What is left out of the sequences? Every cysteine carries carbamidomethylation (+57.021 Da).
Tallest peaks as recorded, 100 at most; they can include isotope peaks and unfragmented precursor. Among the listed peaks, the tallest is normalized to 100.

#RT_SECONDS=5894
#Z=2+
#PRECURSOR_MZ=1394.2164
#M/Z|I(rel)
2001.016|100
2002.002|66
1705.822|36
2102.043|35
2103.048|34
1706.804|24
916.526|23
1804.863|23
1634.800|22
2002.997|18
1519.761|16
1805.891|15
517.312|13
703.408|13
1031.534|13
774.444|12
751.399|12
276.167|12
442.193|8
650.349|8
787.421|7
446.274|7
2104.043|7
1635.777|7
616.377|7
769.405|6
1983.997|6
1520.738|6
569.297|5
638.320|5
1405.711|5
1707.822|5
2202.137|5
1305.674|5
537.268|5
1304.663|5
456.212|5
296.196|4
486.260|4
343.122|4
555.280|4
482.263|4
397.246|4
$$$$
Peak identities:
y2: 276.17
internal PVV: 296.20
internal VTPV: 397.25
y4: 446.27
internal PVVAD: 482.26
b5: 486.26
y5: 517.31
b6-18: 569.30
y6: 616.38
y7: 703.41
b8-18: 769.41
y8: 774.44
b8: 787.42
y10: 916.53
y11: 1031.53
y13: 1304.66
y13+i: 1305.67
y14: 1405.71
y15: 1519.76
y16: 1634.80
y17: 1705.82
y18: 1804.86
y20-17: 1984.00
y20: 2001.02
y21: 2102.04
y21+i: 2103.05
y21+2i: 2104.04
Putative IDs:
  LLDGSTVTPVVADNTCIDAAASVAAVTR (prob. 99%)
Elemental formula: C117H199N33O43S
Intensity explained: 69%
Organism: Paracoccus denitrificans
Neutral mass: 2786.418 Da
Order taken from the database: L1-S5, T6-V7, P9-V10, C16-I17, A25-V26, T27-R28

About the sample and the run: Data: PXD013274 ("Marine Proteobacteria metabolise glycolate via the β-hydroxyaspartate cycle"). The analysed material came from Paracoccus denitrificans PD1222. Conditions of this sample: strain: PD1222; material: cells; time: mid-exponential phase; extract: SDS lysate, tryptic peptides (SP3). Digest: trypsin. Acquisition was done on Q Exactive.